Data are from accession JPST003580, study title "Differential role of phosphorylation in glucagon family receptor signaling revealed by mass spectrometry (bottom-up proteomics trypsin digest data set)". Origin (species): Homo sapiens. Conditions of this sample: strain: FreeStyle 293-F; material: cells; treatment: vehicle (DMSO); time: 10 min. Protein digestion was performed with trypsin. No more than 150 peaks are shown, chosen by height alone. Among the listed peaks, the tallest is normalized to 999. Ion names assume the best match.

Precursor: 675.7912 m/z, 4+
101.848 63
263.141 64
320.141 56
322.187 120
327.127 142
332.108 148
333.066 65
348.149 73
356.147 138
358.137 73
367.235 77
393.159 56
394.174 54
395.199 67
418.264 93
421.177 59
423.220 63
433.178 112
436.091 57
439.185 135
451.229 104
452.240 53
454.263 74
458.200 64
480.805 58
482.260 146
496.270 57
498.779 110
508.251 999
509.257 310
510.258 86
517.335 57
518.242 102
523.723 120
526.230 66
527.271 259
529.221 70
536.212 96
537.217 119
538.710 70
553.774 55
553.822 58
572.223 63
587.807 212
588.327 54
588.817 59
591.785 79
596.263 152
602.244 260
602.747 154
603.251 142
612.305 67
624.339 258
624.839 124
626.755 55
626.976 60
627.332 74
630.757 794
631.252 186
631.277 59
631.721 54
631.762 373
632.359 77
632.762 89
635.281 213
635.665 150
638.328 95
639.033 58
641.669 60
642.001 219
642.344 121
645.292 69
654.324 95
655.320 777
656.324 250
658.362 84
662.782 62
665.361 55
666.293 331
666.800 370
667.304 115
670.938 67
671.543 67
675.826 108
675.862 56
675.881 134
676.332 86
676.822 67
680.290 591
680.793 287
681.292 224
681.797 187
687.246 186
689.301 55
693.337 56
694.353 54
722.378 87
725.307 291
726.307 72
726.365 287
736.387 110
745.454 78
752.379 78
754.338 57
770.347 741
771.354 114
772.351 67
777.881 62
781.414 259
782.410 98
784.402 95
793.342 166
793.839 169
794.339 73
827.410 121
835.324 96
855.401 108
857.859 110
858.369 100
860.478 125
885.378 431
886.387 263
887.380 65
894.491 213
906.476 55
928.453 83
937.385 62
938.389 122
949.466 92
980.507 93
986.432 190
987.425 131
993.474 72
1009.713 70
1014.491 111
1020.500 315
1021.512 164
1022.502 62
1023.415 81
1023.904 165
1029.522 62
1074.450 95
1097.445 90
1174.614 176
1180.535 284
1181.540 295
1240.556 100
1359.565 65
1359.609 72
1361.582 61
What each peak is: 322.187 y2+ +FR, 451.229 y3+ +E, 508.251 y4+ +G, 655.320 y5+ +F, 770.347 y6+ +D, 885.378 y7+ +D, 986.432 y8+ +T, 596.263 b4+, 725.307 b5+ +E, 937.385 b7+ +PD, 1074.450 b8+ +H, 602.244 b9++ +E, 630.757 b10++ +G, 1359.565 b11+ +V, 680.290 b11++, 793.342 b13++ +PE, 529.221 b13+++, 857.859 b14++ +E, 1023.415 b17++ +TDD, 1097.445 y9-H2O+, 662.782 y11-NH3++, 327.127 a2+, 671.543 precursor-NH3++++, 332.108 TDD internal, 356.147 PEE internal, 536.212 PDHEG internal, 572.223 PEETD internal, 635.281 PDHEGV internal, 687.246 PEETDD internal, 509.257 y4+ isotope, 510.258 y4+ 2nd isotope, 602.747 b9++ isotope, 603.251 b9++ 2nd isotope, 656.324 y5+ isotope, 680.793 b11++ isotope, 681.292 b11++ 2nd isotope, 681.797 b11++ 3rd isotope, 726.307 b5+ isotope, 771.354 y6+ isotope, 772.351 y6+ 2nd isotope, 793.839 b13++ isotope, 794.339 b13++ 2nd isotope, 886.387 y7+ isotope
Call: (+57.02)-HC(+57.02)QLEPDHEGVPEETDDFGEFR, 50% / H(+57.02)C(+57.02)QLEPDHEGVPEETDDFGEFR, 20% / something unlisted, 30%
The doubt is over which residue is modified.
Measured neutral mass: 2699.136 Da